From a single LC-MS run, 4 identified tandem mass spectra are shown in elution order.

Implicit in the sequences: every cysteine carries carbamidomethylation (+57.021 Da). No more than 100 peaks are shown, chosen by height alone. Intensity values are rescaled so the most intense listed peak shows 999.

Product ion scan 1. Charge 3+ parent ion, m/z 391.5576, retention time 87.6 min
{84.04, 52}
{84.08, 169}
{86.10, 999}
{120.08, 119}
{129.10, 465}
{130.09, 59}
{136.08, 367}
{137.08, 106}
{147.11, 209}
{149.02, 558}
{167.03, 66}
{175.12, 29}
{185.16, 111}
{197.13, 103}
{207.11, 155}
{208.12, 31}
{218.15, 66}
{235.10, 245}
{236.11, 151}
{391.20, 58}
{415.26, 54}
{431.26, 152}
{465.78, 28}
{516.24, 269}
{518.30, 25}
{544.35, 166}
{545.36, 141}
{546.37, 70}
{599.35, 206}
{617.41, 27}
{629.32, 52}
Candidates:
* RTEEILGNLK	90%
Calculated monoisotopic mass: 1171.6561 Da
Backbone bonds with an ion: 4 of 9
Marked peaks:
- 86.10: immonium L/I
- 129.10: y1-18
- 516.24: b4
- 147.11: y1
- 84.08: immonium K-17
- 544.35: y5
- 431.26: y4
- 130.09: y1-17
- 629.32: b5
- 84.04: immonium E-18

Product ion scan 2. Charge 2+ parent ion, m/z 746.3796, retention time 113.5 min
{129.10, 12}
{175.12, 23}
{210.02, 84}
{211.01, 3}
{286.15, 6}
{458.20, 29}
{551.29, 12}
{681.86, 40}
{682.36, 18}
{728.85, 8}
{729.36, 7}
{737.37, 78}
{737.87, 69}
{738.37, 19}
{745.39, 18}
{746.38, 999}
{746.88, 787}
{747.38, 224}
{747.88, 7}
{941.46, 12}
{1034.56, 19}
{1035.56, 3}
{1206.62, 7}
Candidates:
* ERGDAALVEFTQR	90%
Calculated monoisotopic mass: 1490.7478 Da
Backbone bonds with an ion: 5 of 12
Marked peaks:
- 746.38: parent^2
- 746.88: parent^2 iso1
- 747.38: parent^2 iso2
- 737.37: parent-18^2
- 737.87: parent-18^2 iso1
- 681.86: y12^2
- 458.20: b4
- 175.12: y1
- 1034.56: y9
- 738.37: parent-18^2 iso2
- 682.36: y12^2 iso1
- 941.46: b9
- 551.29: y4
- 747.88: parent^2 iso3
- 1206.62: y11
- 286.15: b2
- 1035.56: y9 iso1

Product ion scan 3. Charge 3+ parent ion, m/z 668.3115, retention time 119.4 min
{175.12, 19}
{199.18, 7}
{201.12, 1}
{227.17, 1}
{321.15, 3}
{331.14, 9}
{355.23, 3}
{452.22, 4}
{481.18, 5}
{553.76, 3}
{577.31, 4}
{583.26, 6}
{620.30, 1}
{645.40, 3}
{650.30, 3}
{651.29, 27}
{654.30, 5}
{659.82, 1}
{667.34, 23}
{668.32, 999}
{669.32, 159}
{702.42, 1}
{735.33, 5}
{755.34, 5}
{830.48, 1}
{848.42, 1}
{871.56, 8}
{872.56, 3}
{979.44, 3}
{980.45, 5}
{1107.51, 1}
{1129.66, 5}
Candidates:
* VPAEHAASLDDAATAMGGYR	90%
Calculated monoisotopic mass: 2001.9214 Da
Backbone bonds with an ion: 7 of 19
Marked peaks:
- 175.12: y1
- 583.26: y5
- 654.30: y6
- 755.34: y7
- 735.33: y15^2
- 452.22: y4
- 553.76: b11^2
- 321.15: y2-17

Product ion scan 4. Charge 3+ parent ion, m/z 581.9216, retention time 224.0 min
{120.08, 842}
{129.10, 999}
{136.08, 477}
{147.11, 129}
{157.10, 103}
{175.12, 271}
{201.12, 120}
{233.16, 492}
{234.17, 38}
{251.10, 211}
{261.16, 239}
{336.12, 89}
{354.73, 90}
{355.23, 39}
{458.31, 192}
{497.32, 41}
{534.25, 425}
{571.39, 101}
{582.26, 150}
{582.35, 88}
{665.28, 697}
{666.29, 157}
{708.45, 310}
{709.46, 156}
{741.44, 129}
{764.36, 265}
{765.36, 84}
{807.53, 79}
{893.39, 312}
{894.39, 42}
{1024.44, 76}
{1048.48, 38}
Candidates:
* GVDYGDLMEVMNNMR	99%
Calculated monoisotopic mass: 1742.7426 Da
Backbone bonds with an ion: 7 of 14
Marked peaks:
- 129.10: a2
- 665.28: y5
- 136.08: immonium Y
- 534.25: y4
- 893.39: y7
- 175.12: y1
- 764.36: y6
- 666.29: y5 iso1
- 157.10: b2
- 336.12: int(DYG)
- 765.36: y6 iso1
- 1024.44: y8
- 894.39: y7 iso1

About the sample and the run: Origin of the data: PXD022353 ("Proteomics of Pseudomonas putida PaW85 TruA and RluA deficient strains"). Derived from Pseudomonas putida KT2440. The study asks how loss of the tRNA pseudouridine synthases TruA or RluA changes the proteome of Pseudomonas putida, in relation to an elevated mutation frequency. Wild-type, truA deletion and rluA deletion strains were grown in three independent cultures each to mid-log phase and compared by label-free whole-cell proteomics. Sample details: strain: PaW85 (KT2440 isogenic); material: whole cells; genotype: rluA deletion; medium: M9 glucose + casamino acids; time: mid-log phase. The digestion used trypsin. The mass spectrometer used for acquisition was LTQ Orbitrap XL.